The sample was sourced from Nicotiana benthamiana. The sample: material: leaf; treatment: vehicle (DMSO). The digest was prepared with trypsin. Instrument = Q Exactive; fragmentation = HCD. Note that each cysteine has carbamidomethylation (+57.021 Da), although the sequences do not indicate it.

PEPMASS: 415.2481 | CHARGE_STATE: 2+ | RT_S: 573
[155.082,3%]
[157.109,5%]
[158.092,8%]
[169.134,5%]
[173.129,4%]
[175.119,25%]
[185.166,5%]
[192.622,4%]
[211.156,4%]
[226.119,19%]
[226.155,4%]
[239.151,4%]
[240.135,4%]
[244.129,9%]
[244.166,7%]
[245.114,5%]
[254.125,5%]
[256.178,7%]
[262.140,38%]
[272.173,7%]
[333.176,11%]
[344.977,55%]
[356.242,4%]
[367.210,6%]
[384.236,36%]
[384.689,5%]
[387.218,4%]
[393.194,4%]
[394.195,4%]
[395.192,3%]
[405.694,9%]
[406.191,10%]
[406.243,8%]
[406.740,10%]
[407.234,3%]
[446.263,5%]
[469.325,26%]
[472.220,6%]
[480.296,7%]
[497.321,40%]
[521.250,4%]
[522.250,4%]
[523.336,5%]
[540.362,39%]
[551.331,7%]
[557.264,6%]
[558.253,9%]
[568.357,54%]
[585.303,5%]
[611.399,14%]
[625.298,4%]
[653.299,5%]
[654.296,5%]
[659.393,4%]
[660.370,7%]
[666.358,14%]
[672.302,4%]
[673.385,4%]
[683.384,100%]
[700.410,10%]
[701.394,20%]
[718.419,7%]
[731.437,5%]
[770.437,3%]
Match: RVQLADK
Conf.: 99%
Mods: none
Molecular formula: C35H64N12O11
Mass error: -0.1 ppm
Bond coverage: 6 of 6
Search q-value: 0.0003
Peaks accounted for: 683.384 is b6, 568.357 is b5, 497.321 is b4, 540.362 is a5, 262.140 is y2, 384.236 is b3, 469.325 is a4, 666.358 is b6-NH3, 333.176 is y3, 406.740 is parent-NH3++, 244.129 is y2-H2O, 406.243 is parent-H2O++, 551.331 is b5-NH3, 256.178 is b2, 480.296 is b4-NH3, 367.210 is b3-NH3, 245.114 is y2-NH3, 446.263 is y4, 356.242 is a3, 673.385 is y6, 239.151 is b2-NH3